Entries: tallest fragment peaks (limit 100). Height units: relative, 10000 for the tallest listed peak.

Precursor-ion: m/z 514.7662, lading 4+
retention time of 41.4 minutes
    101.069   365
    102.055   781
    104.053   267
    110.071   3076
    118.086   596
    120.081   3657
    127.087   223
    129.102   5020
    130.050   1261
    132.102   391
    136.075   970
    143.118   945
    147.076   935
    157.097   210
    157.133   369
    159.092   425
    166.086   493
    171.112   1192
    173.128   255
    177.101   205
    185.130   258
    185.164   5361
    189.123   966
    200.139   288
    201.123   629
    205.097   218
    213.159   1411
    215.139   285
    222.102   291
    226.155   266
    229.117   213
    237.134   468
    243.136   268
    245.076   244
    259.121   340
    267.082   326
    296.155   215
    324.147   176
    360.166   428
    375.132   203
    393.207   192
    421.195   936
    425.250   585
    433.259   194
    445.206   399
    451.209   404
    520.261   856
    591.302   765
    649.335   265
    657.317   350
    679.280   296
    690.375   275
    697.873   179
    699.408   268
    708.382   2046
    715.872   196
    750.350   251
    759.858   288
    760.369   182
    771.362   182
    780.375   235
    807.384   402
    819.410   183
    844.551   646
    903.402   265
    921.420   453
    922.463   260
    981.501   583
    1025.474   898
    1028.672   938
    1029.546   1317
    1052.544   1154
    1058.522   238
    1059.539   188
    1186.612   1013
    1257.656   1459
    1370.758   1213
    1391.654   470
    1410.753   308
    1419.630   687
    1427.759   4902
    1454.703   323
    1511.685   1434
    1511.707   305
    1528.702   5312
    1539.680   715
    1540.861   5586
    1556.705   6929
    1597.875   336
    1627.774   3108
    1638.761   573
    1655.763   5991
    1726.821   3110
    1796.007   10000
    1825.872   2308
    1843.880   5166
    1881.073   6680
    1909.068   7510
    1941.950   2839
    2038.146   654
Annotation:
| m/z | ion |
|---|---|
| 118.09 | y1 |
| 189.12 | y2 |
| 425.25 | y4 |
| 708.38 | y6 |
| 1843.88 | y16 |
| 213.16 | b2 |
| 171.11 | y2-H2O |
| 819.41 | y7-NH3 |
| 1825.87 | y16-H2O |
| 185.16 | a2 |
| 421.20 | internal-PWH |
| 591.30 | internal-PWHVA |
| 101.07 | Imm-Q |
| 102.06 | Imm-E |
| 110.07 | Imm-H |
| 120.08 | Imm-F |
| 159.09 | Imm-W |
Proposed peptide: IVGGFKC[Carbamidomethyl]EKNSQPWHVAV, 0.90
PTMs: carbamidomethylation on C7 | Molecular formula: C93H142N26O25S | Error: -0.2 ppm | Intensity explained: 23% | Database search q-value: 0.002 | Neutral mass: 2055.036 Da

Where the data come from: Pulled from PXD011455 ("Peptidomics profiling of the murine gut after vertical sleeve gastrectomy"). The origin of the sample is Mus musculus. Sample details: extract: 80% acetonitrile supernatant, HLB solid phase extraction, reduced and alkylated peptides. Protease: none. Spectra from Q Exactive.